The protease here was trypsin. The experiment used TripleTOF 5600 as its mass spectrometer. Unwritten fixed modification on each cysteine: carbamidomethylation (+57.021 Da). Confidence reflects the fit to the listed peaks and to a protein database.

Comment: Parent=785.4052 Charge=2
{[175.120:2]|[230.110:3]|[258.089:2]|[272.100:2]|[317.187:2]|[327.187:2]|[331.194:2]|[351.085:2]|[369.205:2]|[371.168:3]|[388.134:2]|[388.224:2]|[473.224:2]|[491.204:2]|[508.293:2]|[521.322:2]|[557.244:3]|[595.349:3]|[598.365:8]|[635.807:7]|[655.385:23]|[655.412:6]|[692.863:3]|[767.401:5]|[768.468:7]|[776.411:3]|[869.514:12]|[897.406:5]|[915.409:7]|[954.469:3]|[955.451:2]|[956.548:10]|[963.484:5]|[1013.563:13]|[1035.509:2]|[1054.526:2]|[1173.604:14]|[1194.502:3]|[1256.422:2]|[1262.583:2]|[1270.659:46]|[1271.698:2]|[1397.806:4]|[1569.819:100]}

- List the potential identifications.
  ADLPCGSTIGPLAAAR, probability 0.99

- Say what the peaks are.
  175.120 y1; 258.089 internal-PC; 317.187 y3; 388.224 y4; 557.244 b5; 598.365 y6; 655.385 y7; 768.468 y8; 776.411 parent-H2O(2+); 869.514 y9; 897.406 b9-H2O; 915.409 b9; 956.548 y10; 1013.563 y11; 1173.604 y12; 1270.659 y13

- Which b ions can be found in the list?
  b5 and b9.

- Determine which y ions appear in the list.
  y1, y3, y4, y6, y7, y8, y9, y10, y11, y12 and y13.